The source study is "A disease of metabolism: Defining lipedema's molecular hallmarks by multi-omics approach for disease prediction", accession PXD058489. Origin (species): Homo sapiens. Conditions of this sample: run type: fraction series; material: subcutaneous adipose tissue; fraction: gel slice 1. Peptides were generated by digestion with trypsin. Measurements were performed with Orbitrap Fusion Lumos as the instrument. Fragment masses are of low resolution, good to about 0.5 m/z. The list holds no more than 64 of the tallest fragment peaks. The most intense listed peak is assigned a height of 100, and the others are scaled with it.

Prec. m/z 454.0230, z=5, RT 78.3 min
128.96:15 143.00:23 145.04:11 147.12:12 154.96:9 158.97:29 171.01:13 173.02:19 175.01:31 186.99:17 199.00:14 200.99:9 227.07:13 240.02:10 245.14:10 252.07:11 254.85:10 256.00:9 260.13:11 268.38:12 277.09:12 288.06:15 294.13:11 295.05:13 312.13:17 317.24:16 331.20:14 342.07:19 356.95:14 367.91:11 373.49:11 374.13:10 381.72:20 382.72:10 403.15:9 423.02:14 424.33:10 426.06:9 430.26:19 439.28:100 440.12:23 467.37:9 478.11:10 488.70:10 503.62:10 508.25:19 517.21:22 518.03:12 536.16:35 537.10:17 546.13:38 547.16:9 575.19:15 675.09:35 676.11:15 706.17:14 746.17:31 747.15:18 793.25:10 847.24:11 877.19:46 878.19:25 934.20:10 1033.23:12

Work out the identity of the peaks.
| m/z | ion |
|---|---|
| 175.01 | y1 +R |
| 312.13 | y2 +H |
| 546.13 | y4 +SF |
| 675.09 | y5 +E |
| 746.17 | y6 +A |
| 847.24 | y7 +T |
| 424.33 | y7(2+) |
| 934.20 | y8 +S |
| 423.02 | b3 +HRE |
| 536.16 | b4 +L |
| 317.24 | b5(2+) +P |
| 381.72 | b6(2+) +E |
| 877.19 | b7 +D |
| 439.28 | b7(2+) |
| 488.70 | b8(2+) +V |
| 1033.23 | b9 +G |
| 517.21 | b9(2+) |
| 295.05 | y2-NH3 |
| 277.09 | b2-NH3 |
| 294.13 | b2 or y2-H2O |
| 537.10 | b4+i |
| 547.16 | y4+i |
| 676.11 | y5+i |
| 747.15 | y6+i |
| 878.19 | b7+i |

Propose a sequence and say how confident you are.
HRELPEDVGLDASTAESFHR
Probability: 0.99